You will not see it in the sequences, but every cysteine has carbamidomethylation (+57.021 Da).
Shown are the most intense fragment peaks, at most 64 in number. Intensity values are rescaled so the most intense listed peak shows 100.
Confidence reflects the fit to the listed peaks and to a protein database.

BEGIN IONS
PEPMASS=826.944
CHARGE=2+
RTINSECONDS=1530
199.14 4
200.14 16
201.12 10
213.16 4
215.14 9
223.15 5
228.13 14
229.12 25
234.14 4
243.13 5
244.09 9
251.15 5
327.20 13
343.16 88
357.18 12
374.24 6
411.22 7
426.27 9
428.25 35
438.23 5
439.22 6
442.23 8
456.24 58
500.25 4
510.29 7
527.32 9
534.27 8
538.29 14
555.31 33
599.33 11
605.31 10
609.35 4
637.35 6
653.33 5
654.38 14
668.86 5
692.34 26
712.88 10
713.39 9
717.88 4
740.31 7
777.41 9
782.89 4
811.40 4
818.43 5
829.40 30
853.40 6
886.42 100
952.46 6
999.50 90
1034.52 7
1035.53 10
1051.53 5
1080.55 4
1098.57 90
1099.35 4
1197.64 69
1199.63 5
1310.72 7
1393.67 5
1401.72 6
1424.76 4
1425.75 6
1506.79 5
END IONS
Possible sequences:
1. VENIVVIGHSACGGIK	99%
PTMs: only the fixed ones; Monoisotopic mass: 1651.8716 Da; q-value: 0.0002; Observed mass: 1651.873 Da
Explained peaks:
- VV internal, 199.14
- NI-CO internal, 200.14
- a2, 201.12
- IV internal, 213.16
- NI internal, 228.13
- b2, 229.12
- EN internal, 244.09
- NIV internal, 327.20
- b3, 343.16
- ENI internal, 357.18
- y4, 374.24
- NIVV internal, 426.27
- a4, 428.25
- b4-H2O, 438.23
- b4-NH3, 439.22
- b4, 456.24
- y10^2, 500.25
- a5, 527.32
- y5, 534.27
- b5-NH3, 538.29
- b5, 555.31
- y12^2, 599.33
- y6, 605.31
- b6-NH3, 637.35
- b6, 654.38
- y7, 692.34
- y14^2, 712.88
- y15^2, 777.41
- precursor-NH3^2, 818.43
- y8, 829.40
- y9, 886.42
- y10, 999.50
- y11-H2O, 1080.55
- y11, 1098.57
- y12, 1197.64
- y13, 1310.72
- b14, 1393.67
- y14, 1424.76

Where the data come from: Organism of origin: Nicotiana benthamiana. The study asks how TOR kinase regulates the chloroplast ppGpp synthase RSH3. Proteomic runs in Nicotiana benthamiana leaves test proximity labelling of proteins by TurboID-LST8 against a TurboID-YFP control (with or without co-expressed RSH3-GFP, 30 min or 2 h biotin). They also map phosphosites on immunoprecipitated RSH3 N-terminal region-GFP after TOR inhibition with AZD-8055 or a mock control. Enzymatic digestion was performed using trypsin. MS/MS on Q Exactive, fragmentation by HCD.